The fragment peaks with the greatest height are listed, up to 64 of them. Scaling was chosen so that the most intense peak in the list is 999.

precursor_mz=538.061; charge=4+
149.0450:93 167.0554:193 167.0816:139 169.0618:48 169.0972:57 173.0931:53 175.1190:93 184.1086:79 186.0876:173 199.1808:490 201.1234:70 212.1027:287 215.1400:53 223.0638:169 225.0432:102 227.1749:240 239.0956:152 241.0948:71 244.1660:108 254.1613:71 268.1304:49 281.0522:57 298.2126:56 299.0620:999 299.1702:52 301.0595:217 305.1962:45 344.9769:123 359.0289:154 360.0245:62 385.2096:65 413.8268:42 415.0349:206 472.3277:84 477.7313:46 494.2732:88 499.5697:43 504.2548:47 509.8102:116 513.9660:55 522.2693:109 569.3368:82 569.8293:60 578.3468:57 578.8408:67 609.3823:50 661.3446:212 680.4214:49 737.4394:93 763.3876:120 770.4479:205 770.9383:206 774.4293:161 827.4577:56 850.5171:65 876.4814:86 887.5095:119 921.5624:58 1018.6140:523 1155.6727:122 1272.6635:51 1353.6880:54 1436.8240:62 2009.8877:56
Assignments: 175.1190 y1 +R | 472.3277 y4 +LIA | 609.3823 y5 +H | 305.1962 y5^2 | 680.4214 y6 +A | 737.4394 y7 +G | 850.5171 y8 +L | 921.5624 y9 +A | 1018.6140 y10 +P | 509.8102 y10^2 | 1155.6727 y11 +H | 578.3468 y11^2 | 770.4479 y15^2 | 513.9660 y15^3 | 827.4577 y16^2 +N | 227.1749 b2 +LI | 298.2126 b3 +A | 770.9383 b16^2 | 569.8293 y11-17^2 | 199.1808 a2 | 385.2096 int. PTSV | 522.2693 int. PTSVH
First choice: LIATPNPTSVHPALGAHLIAR
Estimated confidence: very high, 99%
Other contenders: none in contention
Mods: none; Formula: C97H161N29O26; Share of listed intensity explained: 36%; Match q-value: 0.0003; Observed mass: 2148.215 Da; Order not shown by the fragments: T4-P5, P7-V10, L18-A20

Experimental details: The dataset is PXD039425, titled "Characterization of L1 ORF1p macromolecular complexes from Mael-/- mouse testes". This sample is of Mus musculus origin. Recorded for this sample: strain: C57BL/6; material: testis extract; genotype: Mael knockout; time: 3 months of age; treatment: anti-ORF1p immunoprecipitation; rnase treatment: none. enzyme=trypsin. Instrument: Q Exactive; fragmentation: HCD.